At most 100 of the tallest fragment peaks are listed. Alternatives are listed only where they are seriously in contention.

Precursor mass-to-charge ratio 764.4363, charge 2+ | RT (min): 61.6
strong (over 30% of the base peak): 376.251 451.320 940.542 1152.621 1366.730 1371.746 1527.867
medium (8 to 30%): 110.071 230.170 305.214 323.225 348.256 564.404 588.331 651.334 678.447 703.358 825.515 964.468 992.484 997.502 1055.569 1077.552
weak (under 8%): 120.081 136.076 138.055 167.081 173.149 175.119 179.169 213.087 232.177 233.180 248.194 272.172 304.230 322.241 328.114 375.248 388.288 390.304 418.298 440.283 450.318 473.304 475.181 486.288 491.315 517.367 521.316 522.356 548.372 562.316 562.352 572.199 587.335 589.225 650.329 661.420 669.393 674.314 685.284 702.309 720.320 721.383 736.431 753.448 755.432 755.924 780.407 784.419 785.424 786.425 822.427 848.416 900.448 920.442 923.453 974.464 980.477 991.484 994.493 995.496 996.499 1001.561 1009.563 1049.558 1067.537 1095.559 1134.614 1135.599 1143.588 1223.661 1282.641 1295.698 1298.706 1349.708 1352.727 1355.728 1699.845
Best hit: (tmtpro)-APN(deam)DFNLK(tmtpro) (confidence 99%)
Modified residues: a TMTpro tag on the N-terminus, deamidation on N3 and a TMTpro tag on K8 | Calculated monoisotopic mass: 1526.8590 Da | Error: -0.6 ppm | Intensity explained: 59% | Measured neutral mass: 1526.858 Da
Annotated peaks:
imm F: 120.081
int PN(deam): 213.087
cleaved tag: 305.214
int PN(deam)D: 328.114
a1: 348.256
b1: 376.251
y1: 451.320
b2: 473.304
int PN(deam)DF: 475.181
y2: 564.404
b3: 588.331
int PN(deam)DFN: 589.225
y3-NH3: 661.420
y3: 678.447
int PN(deam)DFNL: 702.309
b4: 703.358
precursor-H2O++: 755.432
precursor-NH3++: 755.924
y4: 825.515
y5: 940.542
b6: 964.468
a7: 1049.558
y6: 1055.569
b7: 1077.552
y7-H2O: 1134.614
y7-NH3: 1135.599
y7: 1152.621
precursor: 1527.867

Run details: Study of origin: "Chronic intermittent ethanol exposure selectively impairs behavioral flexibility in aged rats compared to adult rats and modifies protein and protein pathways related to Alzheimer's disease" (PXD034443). The sample derives from Rattus norvegicus. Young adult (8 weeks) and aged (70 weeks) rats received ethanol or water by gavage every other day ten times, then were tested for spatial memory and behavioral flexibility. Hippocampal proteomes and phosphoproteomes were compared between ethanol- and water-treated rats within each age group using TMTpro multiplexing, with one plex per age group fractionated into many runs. Experimental condition: material: hippocampus; time: young adult (8 weeks old at start); tmt mix: ethanol gavage and water gavage rats; fraction: 24. For digestion, trypsin was used. MS used: Q Exactive HF.